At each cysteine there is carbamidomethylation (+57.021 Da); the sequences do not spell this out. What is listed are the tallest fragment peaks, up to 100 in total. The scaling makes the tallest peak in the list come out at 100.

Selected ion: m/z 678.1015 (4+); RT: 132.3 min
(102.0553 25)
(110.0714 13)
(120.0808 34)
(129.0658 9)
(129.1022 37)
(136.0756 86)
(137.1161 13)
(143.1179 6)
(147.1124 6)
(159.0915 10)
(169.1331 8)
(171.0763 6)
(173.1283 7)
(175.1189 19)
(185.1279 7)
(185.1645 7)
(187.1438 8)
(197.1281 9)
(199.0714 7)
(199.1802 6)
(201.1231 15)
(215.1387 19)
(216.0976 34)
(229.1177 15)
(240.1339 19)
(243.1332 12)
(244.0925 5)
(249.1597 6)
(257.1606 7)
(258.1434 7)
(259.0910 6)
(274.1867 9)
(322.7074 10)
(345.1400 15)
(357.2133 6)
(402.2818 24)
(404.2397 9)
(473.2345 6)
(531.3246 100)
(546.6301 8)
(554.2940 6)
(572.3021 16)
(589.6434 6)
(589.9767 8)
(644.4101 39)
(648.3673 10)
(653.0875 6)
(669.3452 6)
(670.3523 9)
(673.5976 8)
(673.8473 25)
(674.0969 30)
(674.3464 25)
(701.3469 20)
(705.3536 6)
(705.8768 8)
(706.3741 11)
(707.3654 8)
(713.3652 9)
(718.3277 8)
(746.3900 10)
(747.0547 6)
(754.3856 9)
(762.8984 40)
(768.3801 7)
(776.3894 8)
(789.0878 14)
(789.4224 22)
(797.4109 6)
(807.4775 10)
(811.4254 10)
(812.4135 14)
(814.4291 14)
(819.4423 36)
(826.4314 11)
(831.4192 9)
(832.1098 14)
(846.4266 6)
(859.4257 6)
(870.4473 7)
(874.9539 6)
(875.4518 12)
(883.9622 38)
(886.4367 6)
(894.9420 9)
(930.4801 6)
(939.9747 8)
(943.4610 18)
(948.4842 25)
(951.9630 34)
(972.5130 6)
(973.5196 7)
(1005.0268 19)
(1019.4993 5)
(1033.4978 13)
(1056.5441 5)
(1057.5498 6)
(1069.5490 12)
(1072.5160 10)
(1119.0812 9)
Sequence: TNEKVELQ[Deamidated]ELNDRFANYIEKVR (secure, 99%)
PTMs: deamidation on Q8
Formula: C118H189N33O40
Share of listed intensity explained: 77%
Bonds covered: 19 of 21
Protein: Desmin (DES, P17661)
Precursor neutral mass: 2708.377 Da
Order not shown by the fragments: T1-N2, R13-F14
Peak annotations:
y1+: 175.12
y2+: 274.19
y3+: 402.28
y4+: 531.32
y5+: 644.41
y5++: 322.71
y6+: 807.48
y6++: 404.24
y10++: 648.37
y11++: 705.88
y12++: 762.90
y13++: 819.44
y13+++: 546.63
y14++: 883.96
y14+++: 589.64
y15++: 948.48
y16++: 1005.03
y16+++: 670.35
y17++: 1069.55
y17+++: 713.37
y18++: 1119.08
y18+++: 746.39
y19+++: 789.09
y20+++: 832.11
b2+: 216.10
b3+: 345.14
b4+: 473.23
b5+: 572.30
b6+: 701.35
b7+: 814.43
b9+: 1072.52
b14++: 859.43
b15++: 894.94
b16++: 951.96
b17++: 1033.50
y2-NH3+: 257.16
y12-NH3++: 754.39
y14-H2O++: 874.95
y14-NH3++: 875.45
y15-NH3++: 939.97
b2-NH3+: 199.07
b5-H2O+: 554.29
b7-NH3+: 797.41
b15-NH3++: 886.44
p-H2O++++: 673.60
p-NH3++++: 673.85
internal-VE-CO: 201.12
internal-EL-CO: 215.14
internal-VE: 229.12
internal-EK-H2O: 240.13
internal-EL: 243.13
internal-NE: 244.09
internal-EK: 258.14
internal-Q[Deamidated]E: 259.09
internal-EKV: 357.21
E immonium: 102.06
F immonium: 120.08
Y immonium: 136.08
y14+++ isotope: 589.98
p-NH3++++ isotope: 674.10
p-NH3++++ 2nd isotope: 674.35
y11++ isotope: 706.37
y19+++ isotope: 789.42

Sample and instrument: The sample was prepared from Homo sapiens. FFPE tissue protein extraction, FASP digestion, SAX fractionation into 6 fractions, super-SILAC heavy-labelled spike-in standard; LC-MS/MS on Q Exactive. Sample conditions: material: prostate tissue, FFPE radical prostatectomy; extract: whole cell protein extract, FASP digest; method: super-SILAC spike-in, SAX fractionation, Q Exactive. The proteins had been digested by trypsin. How were the ions fragmented? By HCD.